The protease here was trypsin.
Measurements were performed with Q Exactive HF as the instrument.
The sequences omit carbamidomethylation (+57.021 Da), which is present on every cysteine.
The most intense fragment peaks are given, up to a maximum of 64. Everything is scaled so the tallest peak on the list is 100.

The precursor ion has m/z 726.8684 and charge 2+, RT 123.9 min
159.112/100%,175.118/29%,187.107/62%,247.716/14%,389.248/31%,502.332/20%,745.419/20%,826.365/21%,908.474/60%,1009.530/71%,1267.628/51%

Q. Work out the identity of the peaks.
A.
ion	m/z
y1	175.12
y3	389.25
y4	502.33
y6	745.42
y7	908.47
y8	1009.53
b2	187.11
a2	159.11

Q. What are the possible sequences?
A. SVEQTYNELTLR 99%

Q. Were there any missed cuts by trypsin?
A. There are none.

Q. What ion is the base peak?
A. Assignment for m/z 159.112: a2, i.e. the first 2 residues (SV), charge 1+, minus CO.

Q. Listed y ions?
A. y1, y3, y4, y6, y7 and y8.

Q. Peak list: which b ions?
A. b2.